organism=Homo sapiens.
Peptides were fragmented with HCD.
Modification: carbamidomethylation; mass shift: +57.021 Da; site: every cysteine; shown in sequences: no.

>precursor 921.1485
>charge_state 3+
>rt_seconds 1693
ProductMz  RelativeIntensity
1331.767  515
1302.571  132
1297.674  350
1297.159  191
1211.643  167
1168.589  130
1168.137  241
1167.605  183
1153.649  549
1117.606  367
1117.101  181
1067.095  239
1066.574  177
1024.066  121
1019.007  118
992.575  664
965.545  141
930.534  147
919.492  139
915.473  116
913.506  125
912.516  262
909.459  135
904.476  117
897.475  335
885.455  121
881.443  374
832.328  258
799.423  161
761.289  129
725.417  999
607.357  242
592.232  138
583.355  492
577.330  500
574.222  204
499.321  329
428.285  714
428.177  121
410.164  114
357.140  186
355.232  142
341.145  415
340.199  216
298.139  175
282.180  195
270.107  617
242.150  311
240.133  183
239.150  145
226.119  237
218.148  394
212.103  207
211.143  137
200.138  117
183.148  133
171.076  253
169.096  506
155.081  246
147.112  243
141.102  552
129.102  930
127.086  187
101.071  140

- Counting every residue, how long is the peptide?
  The peptide is 28 residues long.

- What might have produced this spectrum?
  {"APGDSTTSDASLAQKPNKPAVPEAPIAK": "secure"}

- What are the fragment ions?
  725.417 (y7), 129.102 (y1-H2O), 428.285 (y4), 992.575 (y10), 270.107 (internal PGD), 141.102 (a2), 1331.767 (y13), 169.096 (b2), 341.145 (b4), 218.148 (y2), 1117.606 (y22++ isotope), 499.321 (y5), 832.328 (b9), 155.081 (internal PG), 147.112 (y1), 607.357 (internal PNKPAV), 226.119 (b3), 340.199 (internal KPN), 212.103 (internal PN), 282.180 (internal API), 1297.159 (y26++), 127.086 (internal PG-CO), 357.140 (internal PGDS), 1117.101 (y22++), 1066.574 (y21++), 298.139 (internal PEA), 965.545 (y19++), 101.071 (Q immonium), 211.143 (internal PI), 183.148 (internal PI-CO), 1302.571 (b14), 428.177 (b5), 1019.007 (b21++), 200.138 (y2-H2O), 915.473 (p-NH3+++), 410.164 (b5-H2O)

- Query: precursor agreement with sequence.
  That is an error of -2.1 ppm, since the calculated m/z is 921.1504.

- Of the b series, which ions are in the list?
  b2, b3, b4, b5, b9, b14 and b21.

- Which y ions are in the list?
  y1, y2, y4, y5, y7, y10, y13, y19, y21, y22 and y26.